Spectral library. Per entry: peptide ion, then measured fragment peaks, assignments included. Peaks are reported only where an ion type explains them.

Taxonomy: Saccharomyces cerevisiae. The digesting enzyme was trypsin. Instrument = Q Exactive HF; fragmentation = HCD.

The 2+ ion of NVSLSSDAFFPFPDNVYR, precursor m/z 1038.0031
1007.495 (100) "y8"
1154.562 (47) "y9"
763.374 (29) "y6"
120.081 (27) "imm. F"
214.119 (24) "b2"
283.141 (23) "b3-H2O"
551.297 (22) "y4"
1301.640 (21) "y10"
186.124 (21) "a2"
136.076 (20) "imm. Y"
1372.669 (16) "y11"
1661.766 (15) "y14"
201.124 (15) "int. SL"
1574.739 (12) "y13"
175.119 (11) "y1"
173.128 (9) "int. SL-CO"
990.478 (8) "y8-NH3"
396.230 (8) "b4-H2O"
1487.699 (7) "y12"
1861.889 (7) "y16"
910.452 (6) "y7"
301.153 (6) "b3"
169.098 (6) "int. VS-H2O"
187.109 (5) "int. VS"
904.419 (5) "b9-NH3"
1137.549 (5) "y9-NH3"
774.367 (5) "b8"
245.130 (4) "int. FP"
338.186 (4) "y2"
217.134 (4) "int. FP-CO"
921.435 (4) "b9"
484.245 (4) "b5-NH3"
Confidence: strong, 90%

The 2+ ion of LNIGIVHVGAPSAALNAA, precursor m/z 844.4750
228.134 (100) "b2"
974.581 (41) "b10"
1300.736 (38) "b14"
747.456 (23) "b7"
299.172 (23) "int. ALN"
846.523 (20) "b8"
650.874 (16) "b14++"
285.156 (16) "int. NIG"
327.166 (15) "int. APSA"
903.536 (15) "b9"
615.355 (14) "b13++"
200.140 (14) "a2"
275.135 (13) "y3"
398.242 (13) "b4"
110.072 (12) "imm. H"
606.352 (11) "b13-H2O++"
1229.710 (11) "b13"
211.108 (11) "b2-NH3"
256.130 (10) "int. APS"
258.109 (9) "y3-NH3"
1413.821 (9) "b15"
370.208 (9) "y4-H2O"
341.220 (9) "b3"
161.092 (8) "y2"
325.188 (8) "int. VGAP"
606.845 (8) "b13-NH3++"
238.119 (7) "int. APS-H2O"
714.375 (7) "y8"
371.194 (7) "y4-NH3"
381.214 (7) "b4-NH3"
511.330 (6) "b5"
365.193 (6) "int. HVGA"
1211.702 (6) "b13-H2O"
579.836 (6) "b12++"
226.119 (6) "int. GAP"
570.827 (5) "b12-H2O++"
593.365 (5) "b6-NH3"
483.330 (5) "a5"
696.368 (5) "y8-H2O"
442.230 (5) "y5-NH3"
1272.741 (5) "a14"
Confidence: very strong, 99%

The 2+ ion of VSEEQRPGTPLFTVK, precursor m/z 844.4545
147.113 (100) "y1"
129.102 (59) "y1-H2O"
246.181 (58) "y2"
347.229 (51) "y3"
130.086 (50) "y1-NH3"
120.081 (45) "imm. F"
984.475 (34) "b9"
729.353 (33) "b6"
1194.612 (29) "b11"
494.298 (23) "y4"
835.450 (23) "precursor-H2O++"
597.809 (21) "b11++"
959.557 (19) "y9"
187.108 (19) "b2"
1341.681 (18) "b12"
211.144 (18) "int. PL"
712.863 (17) "b13-H2O++"
1442.728 (16) "b13"
622.367 (16) "y11++"
173.129 (14) "int. TV-CO"
298.140 (14) "b3-H2O"
183.149 (13) "int. PL-CO"
1313.687 (13) "a12"
1166.618 (13) "a11"
159.113 (13) "a2"
1513.806 (11) "a14"
721.868 (11) "b13++"
794.921 (11) "y14++"
966.463 (11) "b9-H2O"
541.264 (11) "b10++"
228.171 (11) "y2-H2O"
358.213 (10) "int. PLF"
1541.804 (10) "b14"
671.346 (9) "b12++"
492.741 (9) "b9++"
231.114 (9) "int. FT-H2O"
1424.716 (9) "b13-H2O"
1414.736 (9) "a13"
686.883 (8) "y12++"
201.123 (8) "int. TV"
532.262 (8) "b10-H2O++"
459.261 (7) "int. TPLF"
102.055 (7) "imm. E"
169.097 (7) "b2-H2O"
445.193 (7) "b4"
956.480 (7) "a9"
249.124 (7) "int. FT"
217.082 (6) "int. SE"
588.805 (6) "b11-H2O++"
476.288 (5) "y4-H2O"
466.268 (5) "int. PGTPL"
751.411 (5) "y13++"
259.092 (5) "int. EE"
346.125 (5) "int. SEE"
613.353 (5) "y11-H2O++"
101.071 (5) "imm. Q"
256.130 (4) "int. PGT"
662.336 (4) "b12-H2O++"
Confidence: very strong, 99%

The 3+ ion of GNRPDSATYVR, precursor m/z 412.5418
538.299 (100) "y4"
437.251 (83) "y3"
175.119 (62) "y1"
274.187 (56) "y2"
136.076 (46) "imm. Y"
540.253 (42) "b5"
627.285 (26) "b6"
237.123 (22) "int. TY-CO"
328.173 (21) "b3"
159.076 (18) "int. SA"
698.323 (17) "b7"
257.161 (16) "y2-NH3"
670.328 (15) "a7"
591.326 (14) "y5-H2O"
609.276 (14) "b6-H2O"
265.119 (10) "int. TY"
213.087 (10) "int. PD"
235.145 (9) "int. YV-CO"
523.228 (9) "b5-NH3"
112.087 (9) "imm. R-NH3"
311.146 (9) "b3-NH3"
523.774 (9) "y9-H2O++"
610.265 (9) "b6-NH3"
158.093 (8) "y1-NH3"
678.359 (8) "y6-H2O"
696.374 (8) "y6"
173.092 (7) "int. AT"
296.167 (7) "y5-H2O++"
131.082 (7) "int. SA-CO"
155.082 (7) "int. AT-H2O"
269.654 (7) "y4++"
185.092 (6) "int. PD-CO"
532.779 (6) "y9++"
369.187 (6) "int. RPD"
520.288 (6) "y4-H2O"
680.311 (6) "b7-H2O"
580.798 (6) "y10-H2O++"
263.139 (6) "int. YV"
172.072 (5) "b2"
145.097 (5) "int. AT-CO"
Confidence: very strong, 99%

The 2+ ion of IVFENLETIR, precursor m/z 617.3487
1021.533 (100) "y8"
185.165 (97) "a2"
120.081 (70) "imm. F"
213.160 (42) "b2"
745.421 (38) "y6"
874.463 (31) "y7"
175.119 (21) "y1"
249.124 (18) "int. FE-CO"
518.295 (16) "y4"
277.119 (16) "int. FE"
1120.596 (13) "y9"
631.378 (13) "y5"
389.251 (13) "y3"
391.159 (8) "int. FEN"
219.149 (7) "int. VF-CO"
197.128 (6) "int. TI-H2O"
102.056 (5) "imm. E"
228.135 (4) "int. NL"
288.203 (4) "y2"
728.392 (4) "y6-NH3"
857.439 (4) "y7-NH3"
856.457 (4) "y7-H2O"
247.144 (3) "int. VF"
215.139 (3) "int. TI"
158.092 (3) "y1-NH3"
200.139 (3) "int. NL-CO"
243.133 (2) "int. LE"
Confidence: strong, 90%